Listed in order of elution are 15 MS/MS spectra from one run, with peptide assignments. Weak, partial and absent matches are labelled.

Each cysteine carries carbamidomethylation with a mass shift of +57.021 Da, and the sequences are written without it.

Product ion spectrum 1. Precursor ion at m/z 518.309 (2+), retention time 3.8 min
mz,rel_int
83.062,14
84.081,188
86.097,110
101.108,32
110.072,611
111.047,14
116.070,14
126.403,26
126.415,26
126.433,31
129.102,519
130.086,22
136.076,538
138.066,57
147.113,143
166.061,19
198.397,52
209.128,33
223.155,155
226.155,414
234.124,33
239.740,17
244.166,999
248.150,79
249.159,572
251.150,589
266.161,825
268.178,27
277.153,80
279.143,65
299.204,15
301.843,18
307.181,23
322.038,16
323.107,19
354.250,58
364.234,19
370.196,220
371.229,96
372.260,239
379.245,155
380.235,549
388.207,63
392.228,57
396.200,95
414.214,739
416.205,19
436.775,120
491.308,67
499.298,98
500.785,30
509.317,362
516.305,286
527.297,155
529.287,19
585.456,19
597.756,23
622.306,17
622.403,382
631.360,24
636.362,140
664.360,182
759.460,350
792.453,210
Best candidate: YLHLHKPK
Estimated probability: 0.99
Explained intensity: 89%
Precursor neutral mass: 1034.603 Da
Peak assignments: 84.081 = imm K-NH3, 86.097 = imm L/I, 101.108 = imm K, 110.072 = imm H, 129.102 = y1-H2O, 130.086 = y1-NH3, 136.076 = imm Y, 147.113 = y1, 223.155 = LH-CO internal, 226.155 = y2-H2O, 244.166 = y2, 249.159 = a2, 251.150 = LH internal, 266.161 = HK internal, 277.153 = b2, 354.250 = y3-H2O, 364.234 = LHL internal, 372.260 = y3, 379.245 = LHK internal, 380.235 = y6++, 388.207 = HLH internal, 396.200 = b3-H2O, 414.214 = b3, 436.775 = y7++, 491.308 = y4-H2O, 509.317 = y4, 516.305 = HLHK internal, 527.297 = b4, 622.403 = y5, 636.362 = a5, 664.360 = b5, 759.460 = y6, 792.453 = b6

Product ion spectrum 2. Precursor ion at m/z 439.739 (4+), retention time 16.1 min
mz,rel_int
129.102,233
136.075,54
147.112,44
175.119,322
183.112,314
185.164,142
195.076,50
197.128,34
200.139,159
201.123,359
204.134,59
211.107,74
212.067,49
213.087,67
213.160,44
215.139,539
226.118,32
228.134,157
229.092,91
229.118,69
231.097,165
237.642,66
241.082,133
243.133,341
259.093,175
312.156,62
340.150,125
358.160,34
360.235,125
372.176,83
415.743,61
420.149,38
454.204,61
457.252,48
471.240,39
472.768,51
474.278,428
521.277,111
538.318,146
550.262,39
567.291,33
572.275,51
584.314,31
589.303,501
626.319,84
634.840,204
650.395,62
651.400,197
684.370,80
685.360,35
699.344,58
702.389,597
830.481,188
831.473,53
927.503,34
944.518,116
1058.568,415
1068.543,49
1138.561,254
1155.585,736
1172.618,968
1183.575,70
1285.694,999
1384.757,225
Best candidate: IEEVLNNNKLDNGKR
Estimated probability: 0.99
Explained intensity: 81%
Precursor neutral mass: 1754.927 Da
Peak assignments: 175.119 = y1, 185.164 = VL-CO internal, 200.139 = LN-CO internal, 201.123 = EV-CO internal, 211.107 = EV-H2O internal, 213.160 = VL internal, 215.139 = a2, 228.134 = LN internal, 229.092 = NN internal, 229.118 = EV internal, 231.097 = EE-CO internal, 237.642 = y4++, 241.082 = EE-H2O internal, 243.133 = b2, 259.093 = EE internal, 340.150 = EEV-H2O internal, 358.160 = EEV internal, 360.235 = y3, 372.176 = b3, 415.743 = y7++, 457.252 = y4-NH3, 471.240 = b4, 472.768 = y8++, 474.278 = y4, 521.277 = y9-NH3++, 572.275 = y5-NH3, 584.314 = b10++, 589.303 = y5, 634.840 = y11-NH3++, 684.370 = y6-H2O, 685.360 = y6-NH3, 702.389 = y6, 830.481 = y7, 927.503 = y8-NH3, 944.518 = y8, 1058.568 = y9, 1155.585 = y10-NH3, 1172.618 = y10, 1285.694 = y11, 1384.757 = y12

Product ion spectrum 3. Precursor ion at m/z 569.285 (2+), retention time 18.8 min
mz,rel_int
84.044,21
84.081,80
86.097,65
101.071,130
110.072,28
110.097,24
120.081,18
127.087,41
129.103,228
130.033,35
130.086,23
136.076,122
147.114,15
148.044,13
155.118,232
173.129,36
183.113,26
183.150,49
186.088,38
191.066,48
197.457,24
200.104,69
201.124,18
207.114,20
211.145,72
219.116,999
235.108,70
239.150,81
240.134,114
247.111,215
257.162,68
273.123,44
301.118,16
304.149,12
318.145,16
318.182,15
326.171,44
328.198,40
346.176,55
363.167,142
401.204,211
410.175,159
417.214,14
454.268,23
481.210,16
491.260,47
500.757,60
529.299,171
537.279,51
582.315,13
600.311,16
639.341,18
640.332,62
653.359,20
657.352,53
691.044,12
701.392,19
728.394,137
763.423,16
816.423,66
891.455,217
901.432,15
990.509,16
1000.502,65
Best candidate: M[Oxidation]VYAQKPLDG
Estimated probability: 0.99
Explained intensity: 71%
Precursor neutral mass: 1136.555 Da
Peak assignments: 84.044 = imm Q-NH3, 84.081 = imm K-NH3, 86.097 = imm L/I, 101.071 = imm Q, 136.076 = imm Y, 183.113 = b2-CH4SO, 183.150 = PL-CO internal, 191.066 = y2, 200.104 = AQ internal, 207.114 = YA-CO internal, 211.145 = PL internal, 219.116 = a2, 235.108 = YA internal, 247.111 = b2, 257.162 = QK internal, 304.149 = y3, 326.171 = PLD internal, 328.198 = AQK internal, 346.176 = b3-CH4SO, 363.167 = YAQ internal, 401.204 = y4, 410.175 = b3, 417.214 = b4-CH4SO, 454.268 = KPLD internal, 481.210 = b4, 491.260 = YAQK internal, 529.299 = y5, 639.341 = y6-H2O, 640.332 = y6-NH3, 657.352 = y6, 728.394 = y7, 891.455 = y8

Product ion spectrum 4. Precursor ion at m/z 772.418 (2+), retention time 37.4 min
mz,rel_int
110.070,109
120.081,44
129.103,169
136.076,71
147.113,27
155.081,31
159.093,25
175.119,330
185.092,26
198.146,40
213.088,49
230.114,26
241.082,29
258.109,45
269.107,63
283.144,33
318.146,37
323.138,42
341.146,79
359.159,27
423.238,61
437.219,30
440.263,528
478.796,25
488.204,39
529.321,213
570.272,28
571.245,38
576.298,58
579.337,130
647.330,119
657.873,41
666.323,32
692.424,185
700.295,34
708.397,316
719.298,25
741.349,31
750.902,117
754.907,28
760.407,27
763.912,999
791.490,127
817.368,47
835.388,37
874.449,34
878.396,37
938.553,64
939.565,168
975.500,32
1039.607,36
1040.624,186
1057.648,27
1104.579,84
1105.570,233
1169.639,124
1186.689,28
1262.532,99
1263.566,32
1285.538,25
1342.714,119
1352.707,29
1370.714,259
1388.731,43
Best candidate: ETQETFVIRPPAR
Estimated probability: 0.90
Explained intensity: 48%
Precursor neutral mass: 1542.821 Da
Peak assignments: 120.081 = imm F, 175.119 = y1, 213.088 = b2-H2O, 230.114 = TQ internal, 258.109 = QE internal, 341.146 = b3-H2O, 359.159 = b3, 423.238 = y4-NH3, 440.263 = y4, 488.204 = b4, 571.245 = b5-H2O, 579.337 = y5-NH3, 692.424 = y6-NH3, 719.298 = b6-NH3, 763.912 = precursor-NH3++, 791.490 = y7-NH3, 817.368 = b7-H2O, 835.388 = b7, 938.553 = y8-NH3, 1039.607 = y9-NH3, 1104.579 = b9, 1352.707 = b12-NH3

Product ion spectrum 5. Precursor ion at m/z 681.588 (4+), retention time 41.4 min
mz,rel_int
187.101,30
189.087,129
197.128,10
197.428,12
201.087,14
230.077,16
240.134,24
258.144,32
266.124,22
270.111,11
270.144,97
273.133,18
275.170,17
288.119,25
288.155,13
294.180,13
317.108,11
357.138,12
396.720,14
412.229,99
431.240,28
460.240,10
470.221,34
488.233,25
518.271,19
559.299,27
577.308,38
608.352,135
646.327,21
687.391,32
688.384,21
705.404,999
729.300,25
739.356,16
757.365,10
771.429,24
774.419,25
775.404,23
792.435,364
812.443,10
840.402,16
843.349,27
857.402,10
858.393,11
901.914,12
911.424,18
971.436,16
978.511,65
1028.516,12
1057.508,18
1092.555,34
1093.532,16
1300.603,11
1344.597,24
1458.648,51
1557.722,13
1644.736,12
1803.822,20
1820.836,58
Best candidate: TSVSAESLKPVTDNSDNWSPPVHQK
Estimated probability: 0.90
Explained intensity: 79%
Precursor neutral mass: 2722.323 Da
Peak assignments: 189.087 = b2, 197.128 = PV internal, 201.087 = AE internal, 230.077 = DN internal, 258.144 = y2-NH3, 266.124 = HQ internal, 270.144 = b3-H2O, 275.170 = y2, 288.119 = SAE internal, 288.155 = b3, 294.180 = PPV internal, 317.108 = DNS internal, 396.720 = y7++, 412.229 = y3, 431.240 = PPVH internal, 470.221 = y12+++, 559.299 = PPVHQ internal, 608.352 = y5, 705.404 = y6, 757.365 = b8-H2O, 774.419 = y7-H2O, 775.404 = y7-NH3, 792.435 = y7, 978.511 = y8, 1092.555 = y9, 1803.822 = y16-NH3, 1820.836 = y16

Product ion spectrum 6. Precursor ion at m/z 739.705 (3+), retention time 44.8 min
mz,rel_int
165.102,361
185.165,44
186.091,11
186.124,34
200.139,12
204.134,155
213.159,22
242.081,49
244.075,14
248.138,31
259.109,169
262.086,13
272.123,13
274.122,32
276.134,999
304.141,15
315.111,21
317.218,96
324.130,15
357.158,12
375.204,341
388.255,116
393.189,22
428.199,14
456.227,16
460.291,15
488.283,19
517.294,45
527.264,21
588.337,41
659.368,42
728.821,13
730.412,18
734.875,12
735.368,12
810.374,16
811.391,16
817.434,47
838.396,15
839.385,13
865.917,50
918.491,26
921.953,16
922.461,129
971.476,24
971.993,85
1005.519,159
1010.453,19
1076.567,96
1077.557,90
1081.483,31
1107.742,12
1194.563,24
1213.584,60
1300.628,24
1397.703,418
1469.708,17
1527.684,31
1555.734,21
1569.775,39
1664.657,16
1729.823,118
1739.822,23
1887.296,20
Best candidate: FQVICTAPSHASTSAAAEALGK
Estimated probability: 0.99
Explained intensity: 73%
Precursor neutral mass: 2216.093 Da
Peak assignments: 185.165 = VI-CO internal, 186.124 = y2-H2O, 204.134 = y2, 213.159 = VI internal, 244.075 = CT-H2O internal, 248.138 = a2, 259.109 = b2-NH3, 262.086 = CT internal, 272.123 = AAE internal, 274.122 = IC internal, 276.134 = b2, 317.218 = y3, 375.204 = b3, 388.255 = y4, 393.189 = APSH internal, 460.291 = a4, 488.283 = b4, 517.294 = y5, 588.337 = y6, 659.368 = y7, 730.412 = y8, 734.875 = y16++, 817.434 = y9, 918.491 = y10, 921.953 = y19++, 971.476 = y20++, 1005.519 = y11, 1076.567 = y12, 1194.563 = b11-H2O, 1300.628 = y14, 1397.703 = y15, 1469.708 = b14-H2O, 1569.775 = y17, 1729.823 = y18

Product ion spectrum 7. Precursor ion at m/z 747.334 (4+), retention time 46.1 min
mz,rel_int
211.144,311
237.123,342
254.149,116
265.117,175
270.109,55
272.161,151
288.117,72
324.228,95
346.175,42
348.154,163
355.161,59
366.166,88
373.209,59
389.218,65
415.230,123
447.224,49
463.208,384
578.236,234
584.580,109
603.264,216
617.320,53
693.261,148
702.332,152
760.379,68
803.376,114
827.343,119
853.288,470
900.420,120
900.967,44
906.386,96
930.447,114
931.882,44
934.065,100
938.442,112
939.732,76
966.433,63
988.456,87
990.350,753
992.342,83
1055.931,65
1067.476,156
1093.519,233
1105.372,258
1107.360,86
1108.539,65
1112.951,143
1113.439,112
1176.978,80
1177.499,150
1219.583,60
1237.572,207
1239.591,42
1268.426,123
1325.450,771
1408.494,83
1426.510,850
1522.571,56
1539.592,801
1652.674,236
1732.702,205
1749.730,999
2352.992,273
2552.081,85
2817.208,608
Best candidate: AVTYTVKDTEEPLLTGYDHCDDCQR
Estimated probability: 0.99
Explained intensity: 67%
Precursor neutral mass: 2985.307 Da
Peak assignments: 211.144 = PL internal, 237.123 = TY-CO internal, 254.149 = b3-H2O, 265.117 = TY internal, 272.161 = b3, 324.228 = PLL internal, 348.154 = TYT-H2O internal, 366.166 = TYT internal, 373.209 = b7-H2O++, 463.208 = y3, 578.236 = y4, 617.320 = b6-H2O, 693.261 = y5, 853.288 = y6, 990.350 = y7, 1105.372 = y8, 1108.539 = b10, 1219.583 = b11-H2O, 1237.572 = b11, 1268.426 = y9, 1325.450 = y10, 1408.494 = y11-H2O, 1426.510 = y11, 1522.571 = y12-NH3, 1539.592 = y12, 1652.674 = y13, 1732.702 = y14-NH3, 1749.730 = y14, 2552.081 = y21
Likely co-fragmented peptide: ATDIYDLTDAPGGGK, charge 2, m/z 747.36; its peaks: 288.117 = b3, 415.230 = y5, 930.447 = y10, 1093.519 = y11

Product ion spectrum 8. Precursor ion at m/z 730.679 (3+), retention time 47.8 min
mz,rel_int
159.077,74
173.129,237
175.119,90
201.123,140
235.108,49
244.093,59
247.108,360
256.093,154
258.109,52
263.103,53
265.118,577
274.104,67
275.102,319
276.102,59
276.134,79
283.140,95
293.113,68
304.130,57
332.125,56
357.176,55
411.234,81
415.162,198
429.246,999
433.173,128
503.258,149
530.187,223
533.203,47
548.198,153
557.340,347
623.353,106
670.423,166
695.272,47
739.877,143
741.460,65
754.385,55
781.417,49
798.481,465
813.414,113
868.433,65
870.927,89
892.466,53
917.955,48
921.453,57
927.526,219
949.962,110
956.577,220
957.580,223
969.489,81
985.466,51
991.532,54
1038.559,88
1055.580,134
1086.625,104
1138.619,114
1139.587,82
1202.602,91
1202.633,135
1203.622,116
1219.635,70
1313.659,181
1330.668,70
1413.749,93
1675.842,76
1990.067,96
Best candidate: EYGTDFFQM[Oxidation]QEGAIKPGQK
Estimated probability: 0.99
Explained intensity: 58%
Precursor neutral mass: 2189.015 Da
Peak assignments: 159.077 = GT internal, 235.108 = DF-CO internal, 256.093 = GTD-H2O internal, 258.109 = QE internal, 263.103 = DF internal, 265.118 = a2, 274.104 = GTD internal, 275.102 = b2-H2O, 276.102 = QM[Oxidation] internal, 276.134 = FQ internal, 283.140 = PGQ internal, 293.113 = b2, 332.125 = b3-H2O, 411.234 = y4-H2O, 429.246 = y4, 433.173 = b4-H2O, 533.203 = QM[Oxidation]QE internal, 548.198 = b5-H2O, 557.340 = y5, 670.423 = y6, 695.272 = b6-H2O, 741.460 = y7, 798.481 = y8, 927.526 = y9, 1038.559 = y10-NH3, 1055.580 = y10, 1138.619 = y11-CH4SO, 1313.659 = y12-NH3, 1330.668 = y12, 1413.749 = y13-CH4SO, 1675.842 = y15-CH4SO

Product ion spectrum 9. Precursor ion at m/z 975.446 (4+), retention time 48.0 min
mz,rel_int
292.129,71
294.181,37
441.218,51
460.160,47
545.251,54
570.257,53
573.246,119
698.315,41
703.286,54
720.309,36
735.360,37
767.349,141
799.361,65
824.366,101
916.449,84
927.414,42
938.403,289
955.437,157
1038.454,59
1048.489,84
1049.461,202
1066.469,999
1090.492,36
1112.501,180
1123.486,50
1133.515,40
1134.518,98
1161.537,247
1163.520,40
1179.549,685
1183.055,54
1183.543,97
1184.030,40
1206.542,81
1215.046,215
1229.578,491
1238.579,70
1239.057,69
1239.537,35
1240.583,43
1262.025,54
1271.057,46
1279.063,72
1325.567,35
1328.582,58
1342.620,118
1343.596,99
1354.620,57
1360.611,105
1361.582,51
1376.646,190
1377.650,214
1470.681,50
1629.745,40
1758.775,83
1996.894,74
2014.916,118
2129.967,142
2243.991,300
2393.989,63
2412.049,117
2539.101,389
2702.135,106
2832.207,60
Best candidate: DLTHNWGNQLYQGQNDQQEQFNKGQQTQEM[Oxidation]FK
Estimated probability: 0.99
Explained intensity: 65%
Precursor neutral mass: 3897.755 Da
Peak assignments: 292.129 = YQ internal, 294.181 = y2, 441.218 = y3, 570.257 = y4, 698.315 = y5, 735.360 = y6-CH4SO, 767.349 = b6, 799.361 = y6, 824.366 = b7, 927.414 = y7, 938.403 = b8, 1038.454 = y8-NH3, 1049.461 = b9-NH3, 1066.469 = b9, 1112.501 = y9, 1161.537 = b10-H2O, 1179.549 = b10, 1206.542 = y20-NH3++, 1215.046 = y20++, 1240.583 = y10, 1279.063 = y21++, 1325.567 = b11-NH3, 1342.620 = b11, 1354.620 = y11, 1360.611 = y22++, 1470.681 = b12, 1629.745 = y13, 1996.894 = y16-H2O, 2014.916 = y16, 2129.967 = y17, 2243.991 = y18, 2412.049 = y20-NH3, 2539.101 = y21-H2O
Likely co-fragmented peptide: ACNNIFPSEPNVTTCPK, charge 2, m/z 974.94; its peaks: 460.160 = b4, 573.246 = b5, 720.309 = b6, 916.449 = y8, 1229.578 = y11, 1343.596 = b12, 1376.646 = y12

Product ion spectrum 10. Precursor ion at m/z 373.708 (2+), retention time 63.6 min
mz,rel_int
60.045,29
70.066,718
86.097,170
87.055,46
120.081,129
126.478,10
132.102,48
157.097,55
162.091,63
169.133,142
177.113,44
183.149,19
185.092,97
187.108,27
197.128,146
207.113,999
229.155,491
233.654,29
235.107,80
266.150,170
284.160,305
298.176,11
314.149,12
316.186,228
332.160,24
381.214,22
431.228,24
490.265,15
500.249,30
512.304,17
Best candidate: SFPVSPI
Estimated probability: 0.99
Explained intensity: 95%
Precursor neutral mass: 745.401 Da
Peak assignments: 60.045 = a1, 70.066 = imm P, 86.097 = imm L/I, 120.081 = imm F, 132.102 = y1, 157.097 = SP-CO internal, 169.133 = PV-CO internal, 185.092 = SP internal, 187.108 = VS internal, 197.128 = PV internal, 207.113 = a2, 229.155 = y2, 235.107 = b2, 266.150 = PVS-H2O internal, 284.160 = PVS internal, 298.176 = y3-H2O, 314.149 = b3-H2O, 316.186 = y3, 332.160 = b3, 381.214 = PVSP internal, 431.228 = b4, 500.249 = b5-H2O, 512.304 = y5

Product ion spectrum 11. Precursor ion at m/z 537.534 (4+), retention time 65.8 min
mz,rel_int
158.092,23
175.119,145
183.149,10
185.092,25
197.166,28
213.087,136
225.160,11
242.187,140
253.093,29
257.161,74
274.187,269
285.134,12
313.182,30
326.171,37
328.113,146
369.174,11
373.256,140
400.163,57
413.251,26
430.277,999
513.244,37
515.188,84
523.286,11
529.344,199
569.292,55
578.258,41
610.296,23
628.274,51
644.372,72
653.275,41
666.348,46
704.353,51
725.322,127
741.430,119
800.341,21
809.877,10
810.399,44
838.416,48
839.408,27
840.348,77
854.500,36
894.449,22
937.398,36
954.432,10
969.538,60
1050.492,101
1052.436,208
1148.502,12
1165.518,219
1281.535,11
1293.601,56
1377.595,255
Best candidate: LKPDDPIDFHDLPDVGVVR
Estimated probability: 0.99
Explained intensity: 72%
Precursor neutral mass: 2146.107 Da
Peak assignments: 158.092 = y1-NH3, 175.119 = y1, 185.092 = PD-CO internal, 213.087 = PD internal, 225.160 = b2-NH3, 242.187 = b2, 253.093 = HD internal, 257.161 = y2-NH3, 274.187 = y2, 285.134 = FH internal, 326.171 = DPI internal, 328.113 = PDD internal, 369.174 = PDVG internal, 373.256 = y3, 400.163 = DFH internal, 413.251 = y4-NH3, 430.277 = y4, 513.244 = IDFH internal, 515.188 = DFHD internal, 529.344 = y5, 569.292 = b5, 610.296 = PIDFH internal, 644.372 = y6, 653.275 = PDDPID internal, 666.348 = b6, 725.322 = PIDFHD internal, 741.430 = y7, 838.416 = y15-H2O++, 854.500 = y8, 894.449 = b8, 969.538 = y9, 1293.601 = b11

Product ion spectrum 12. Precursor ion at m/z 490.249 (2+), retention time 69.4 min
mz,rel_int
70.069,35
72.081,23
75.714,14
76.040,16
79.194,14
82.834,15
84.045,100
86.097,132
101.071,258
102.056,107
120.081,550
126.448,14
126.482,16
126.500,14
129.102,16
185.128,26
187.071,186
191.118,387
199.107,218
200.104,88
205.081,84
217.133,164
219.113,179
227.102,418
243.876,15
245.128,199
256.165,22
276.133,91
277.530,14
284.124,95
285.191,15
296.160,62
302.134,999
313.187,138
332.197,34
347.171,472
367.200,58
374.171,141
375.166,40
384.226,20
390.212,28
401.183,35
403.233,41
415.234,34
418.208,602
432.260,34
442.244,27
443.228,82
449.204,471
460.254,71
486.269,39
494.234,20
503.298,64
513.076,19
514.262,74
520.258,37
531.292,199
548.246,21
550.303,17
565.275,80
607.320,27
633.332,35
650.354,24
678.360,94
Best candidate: TAFELAGDR
Estimated probability: 0.45
Competing matches: TAEFLAGDR - 0.10; other - 0.45
Precursor neutral mass: 978.483 Da
Peak assignments for the first candidate: 84.045 = imm E-H2O, 86.097 = imm L/I, 102.056 = imm E, 120.081 = imm F, 347.171 = y3, 401.183 = y4-NH3, 418.208 = y4, 449.204 = b4, 514.262 = y5-NH3, 531.292 = y5, 633.332 = b6

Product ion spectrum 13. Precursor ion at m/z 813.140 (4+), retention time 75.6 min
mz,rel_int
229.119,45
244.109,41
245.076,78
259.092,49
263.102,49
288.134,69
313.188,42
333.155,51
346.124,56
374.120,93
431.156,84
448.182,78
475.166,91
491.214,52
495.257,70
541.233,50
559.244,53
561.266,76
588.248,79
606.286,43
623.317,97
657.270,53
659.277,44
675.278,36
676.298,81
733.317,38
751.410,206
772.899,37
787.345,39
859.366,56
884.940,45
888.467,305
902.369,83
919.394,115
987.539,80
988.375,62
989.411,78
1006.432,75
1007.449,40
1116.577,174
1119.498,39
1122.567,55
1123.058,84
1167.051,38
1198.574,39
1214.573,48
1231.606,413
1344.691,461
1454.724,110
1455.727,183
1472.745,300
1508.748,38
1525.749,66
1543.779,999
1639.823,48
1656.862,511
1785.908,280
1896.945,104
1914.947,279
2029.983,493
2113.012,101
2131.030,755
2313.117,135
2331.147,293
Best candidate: ANFDLDGWSLTDEEIAQIDEVHKQNSFK
Estimated probability: 0.99
Explained intensity: 90%
Precursor neutral mass: 3248.531 Da
Peak assignments: 229.119 = DL internal, 244.109 = GW internal, 245.076 = DE internal, 259.092 = EE internal, 263.102 = FD internal, 313.188 = IAQ internal, 333.155 = b3, 346.124 = TDE internal, 374.120 = DEE internal, 431.156 = b4-NH3, 448.182 = b4, 475.166 = TDEE internal, 491.214 = FDLD internal, 495.257 = y4, 561.266 = b5, 606.286 = y5-NH3, 623.317 = y5, 676.298 = b6, 733.317 = b7, 751.410 = y6, 884.940 = y15-NH3++, 888.467 = y7, 902.369 = b8-NH3, 919.394 = b8, 987.539 = y8, 989.411 = b9-NH3, 1006.432 = b9, 1116.577 = y9, 1119.498 = b10, 1122.567 = y19++, 1214.573 = y10-NH3, 1231.606 = y10, 1344.691 = y11, 1454.724 = y12-H2O, 1455.727 = y12-NH3, 1472.745 = y12, 1543.779 = y13, 1639.823 = y14-NH3, 1656.862 = y14, 1785.908 = y15, 1896.945 = y16-H2O, 1914.947 = y16, 2029.983 = y17, 2113.012 = y18-H2O, 2131.030 = y18, 2313.117 = y20-H2O, 2331.147 = y20

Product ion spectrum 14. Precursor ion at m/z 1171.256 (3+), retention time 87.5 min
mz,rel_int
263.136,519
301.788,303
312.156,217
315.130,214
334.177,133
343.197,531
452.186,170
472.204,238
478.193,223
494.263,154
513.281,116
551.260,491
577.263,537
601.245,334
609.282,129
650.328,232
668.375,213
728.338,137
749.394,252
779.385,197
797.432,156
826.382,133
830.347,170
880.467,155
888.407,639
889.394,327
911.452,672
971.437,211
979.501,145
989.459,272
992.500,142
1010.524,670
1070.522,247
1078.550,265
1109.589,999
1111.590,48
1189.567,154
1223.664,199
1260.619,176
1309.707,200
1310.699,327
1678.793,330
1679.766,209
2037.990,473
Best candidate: VYAQDPDVTVTLATPSSAEEGASLVVDQHAVGATI
Estimated probability: 0.90
Explained intensity: 63%
Precursor neutral mass: 3510.746 Da
Peak assignments: 263.136 = b2, 312.156 = PDV internal, 315.130 = AQD internal, 334.177 = b3, 343.197 = y4-H2O, 452.186 = DQHA internal, 472.204 = PSSAE internal, 478.193 = YAQD internal, 577.263 = b5, 601.245 = PSSAEE internal, 668.375 = y7, 888.407 = b8, 911.452 = y9, 971.437 = b9-H2O, 989.459 = b9, 992.500 = y10-H2O, 1010.524 = y10, 1070.522 = b10-H2O, 1109.589 = y11, 1189.567 = b11, 1309.707 = y13, 2037.990 = y21

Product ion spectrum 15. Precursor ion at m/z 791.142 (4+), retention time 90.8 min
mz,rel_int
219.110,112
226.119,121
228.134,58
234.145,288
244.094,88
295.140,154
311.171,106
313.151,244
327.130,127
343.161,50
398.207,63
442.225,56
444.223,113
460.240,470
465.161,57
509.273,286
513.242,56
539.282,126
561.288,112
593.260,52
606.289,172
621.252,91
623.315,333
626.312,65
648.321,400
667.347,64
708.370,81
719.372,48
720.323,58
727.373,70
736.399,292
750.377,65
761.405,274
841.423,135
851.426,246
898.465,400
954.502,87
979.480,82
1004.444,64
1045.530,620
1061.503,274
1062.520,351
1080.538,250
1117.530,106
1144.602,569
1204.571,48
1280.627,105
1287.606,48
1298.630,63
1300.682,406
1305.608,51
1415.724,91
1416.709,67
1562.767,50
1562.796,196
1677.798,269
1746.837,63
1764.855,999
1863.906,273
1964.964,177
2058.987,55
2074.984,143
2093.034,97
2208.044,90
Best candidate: FAPGASPVNIDQTVSDFDGVVFHISTPESK
Estimated probability: 0.99
Explained intensity: 71%
Precursor neutral mass: 3160.539 Da
Peak assignments: 219.110 = b2, 226.119 = APG internal, 228.134 = NI internal, 234.145 = y2, 244.094 = DQ internal, 311.171 = PVN internal, 313.151 = PGAS internal, 343.161 = NID internal, 398.207 = SPVN internal, 442.225 = y4-H2O, 444.223 = b5, 460.240 = y4, 465.161 = SDFD internal, 509.273 = PGASPV internal, 513.242 = b6-H2O, 539.282 = PVNID internal, 561.288 = y5, 648.321 = y6, 708.370 = y13++, 727.373 = b8, 761.405 = y7, 841.423 = b9, 898.465 = y8, 954.502 = b10, 1045.530 = y9, 1144.602 = y10, 1280.627 = b13-H2O, 1298.630 = b13, 1300.682 = y12, 1415.724 = y13, 1562.796 = y14, 1677.798 = y15, 1746.837 = b17, 1764.855 = y16, 1863.906 = y17, 1964.964 = y18, 2074.984 = y19-H2O, 2093.034 = y19, 2208.044 = y20

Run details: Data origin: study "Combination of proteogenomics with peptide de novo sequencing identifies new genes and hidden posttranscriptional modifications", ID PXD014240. Species: Sordaria macrospora. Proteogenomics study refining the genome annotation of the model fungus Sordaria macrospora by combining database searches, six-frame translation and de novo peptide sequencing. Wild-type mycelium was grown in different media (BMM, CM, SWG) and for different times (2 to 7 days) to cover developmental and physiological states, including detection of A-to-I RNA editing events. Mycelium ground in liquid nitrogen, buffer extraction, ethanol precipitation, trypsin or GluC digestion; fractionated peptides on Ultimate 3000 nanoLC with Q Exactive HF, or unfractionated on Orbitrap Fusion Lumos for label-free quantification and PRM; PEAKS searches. Conditions of this sample: strain: R19027 (wild type); genotype: wild type; genome: PRJNA391581; material: mycelium; time: 7 days; medium: BMM liquid medium; method: trypsin digestion, pH 8. Proteins were digested with trypsin.